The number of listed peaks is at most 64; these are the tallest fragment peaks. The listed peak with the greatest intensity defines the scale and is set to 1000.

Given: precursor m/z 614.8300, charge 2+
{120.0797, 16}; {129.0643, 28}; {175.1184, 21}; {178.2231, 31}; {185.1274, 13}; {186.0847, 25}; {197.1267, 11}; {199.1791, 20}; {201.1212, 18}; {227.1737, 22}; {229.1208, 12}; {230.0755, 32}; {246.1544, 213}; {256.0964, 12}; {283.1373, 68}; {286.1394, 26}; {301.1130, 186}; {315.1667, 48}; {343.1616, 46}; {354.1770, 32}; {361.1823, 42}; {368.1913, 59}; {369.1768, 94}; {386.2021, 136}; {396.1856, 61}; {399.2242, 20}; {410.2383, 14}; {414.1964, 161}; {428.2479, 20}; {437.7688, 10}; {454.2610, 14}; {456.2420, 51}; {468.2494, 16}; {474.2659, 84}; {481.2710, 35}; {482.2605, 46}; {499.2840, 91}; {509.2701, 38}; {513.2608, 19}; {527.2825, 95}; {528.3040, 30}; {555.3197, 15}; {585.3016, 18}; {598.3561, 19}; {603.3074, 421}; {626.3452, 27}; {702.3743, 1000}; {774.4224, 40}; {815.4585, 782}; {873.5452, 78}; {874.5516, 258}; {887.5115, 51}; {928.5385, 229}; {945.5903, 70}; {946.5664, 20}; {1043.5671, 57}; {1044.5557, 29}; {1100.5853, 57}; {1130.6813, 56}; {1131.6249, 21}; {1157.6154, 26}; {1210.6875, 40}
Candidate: AGGDLLVELDAR
Match probability: 99%
Mods: none; Bond coverage: 11 of 11; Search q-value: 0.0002; From protein: A-kinase anchor protein 200 (Akap200, Q9VLL3); Taxon: Drosophila melanogaster; Observed mass: 1227.645 Da; Order not fixed by the main ion series: none
Labelled peaks: 175.1184 = y1, 246.1544 = y2, 361.1823 = y3, 474.2659 = y4, 603.3074 = y5, 702.3743 = y6, 815.4585 = y7, 928.5385 = y8, 1043.5671 = y9, 1100.5853 = y10, 1157.6154 = y11, 129.0643 = b2, 186.0847 = b3, 301.1130 = b4, 414.1964 = b5, 527.2825 = b6, 626.3452 = b7, 585.3016 = y5-H2O, 399.2242 = y7-H2O++, 396.1856 = b5-H2O, 509.2701 = b6-H2O, 386.2021 = a5, 499.2840 = a6, 598.3561 = a7, 199.1791 = int(LL-CO), 227.1737 = int(LL), 230.0755 = int(GGD), 286.1394 = int(GDL)
Another precursor seems to contribute: DAGVIAGLQVMR, 2+, precursor 615.34. Ions: 343.1616 = b4, 456.2420 = b5, 774.4224 = y7, 887.5115 = y8

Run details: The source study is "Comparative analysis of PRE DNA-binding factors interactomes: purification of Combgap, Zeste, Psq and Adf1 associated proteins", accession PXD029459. The analysed material came from Drosophila melanogaster. Recorded for this sample: strain: S2 cells; material: nuclear extract; extract: immunoprecipitation eluate. The enzyme used for digestion was trypsin. Acquired on Orbitrap Fusion Lumos.